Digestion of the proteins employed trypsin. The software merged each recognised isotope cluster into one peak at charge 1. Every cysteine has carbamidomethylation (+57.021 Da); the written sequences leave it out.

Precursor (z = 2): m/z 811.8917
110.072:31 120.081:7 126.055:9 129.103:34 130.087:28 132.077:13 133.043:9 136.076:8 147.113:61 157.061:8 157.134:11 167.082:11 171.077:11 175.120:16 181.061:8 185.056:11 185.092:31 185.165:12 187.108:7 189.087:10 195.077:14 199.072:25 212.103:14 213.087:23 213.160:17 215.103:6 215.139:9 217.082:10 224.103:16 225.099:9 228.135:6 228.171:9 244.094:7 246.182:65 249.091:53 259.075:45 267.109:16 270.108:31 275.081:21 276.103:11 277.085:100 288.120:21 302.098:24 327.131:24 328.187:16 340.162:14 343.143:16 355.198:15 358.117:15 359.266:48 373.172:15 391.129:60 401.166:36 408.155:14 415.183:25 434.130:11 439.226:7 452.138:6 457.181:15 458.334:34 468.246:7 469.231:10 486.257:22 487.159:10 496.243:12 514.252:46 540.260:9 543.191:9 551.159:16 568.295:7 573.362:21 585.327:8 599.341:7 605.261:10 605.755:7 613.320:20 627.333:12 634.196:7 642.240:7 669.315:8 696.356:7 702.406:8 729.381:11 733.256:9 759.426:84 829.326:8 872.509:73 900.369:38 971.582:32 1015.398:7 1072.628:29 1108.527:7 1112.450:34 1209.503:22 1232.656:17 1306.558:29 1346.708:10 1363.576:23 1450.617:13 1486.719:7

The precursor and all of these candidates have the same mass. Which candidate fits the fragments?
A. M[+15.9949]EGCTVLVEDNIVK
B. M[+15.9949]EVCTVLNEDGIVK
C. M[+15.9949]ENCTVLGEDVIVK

Choice C (M[+15.9949]ENCTVLGEDVIVK). Counting the matched b and y ions gives 5 for A, 5 for B and 15 for C.

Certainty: very high, 99%
Annotation:
147.11,y1+
246.18,y2+
359.27,y3+
458.33,y4+
573.36,y5+
702.41,y6+
759.43,y7+
872.51,y8+
971.58,y9+
1072.63,y10+
1232.66,y11+
1346.71,y12+
277.09,b2+
391.13,b3+
551.16,b4+
129.10,y1-H2O+
130.09,y1-NH3+
228.17,y2-H2O+
213.09,b2-CH4SO+
259.08,b2-H2O+
327.13,b3-CH4SO+
487.16,b4-CH4SO+
634.20,b5-H2O+
249.09,a2+
185.17,int(VL-CO)
187.11,int(DV-CO)
213.16,int(VL)
215.10,int(DV)
244.09,int(EN)
275.08,int(NC)
302.10,int(GED)
328.19,int(DVI)
401.17,int(GEDV)
415.18,int(LGED)
133.04,imm C(cam)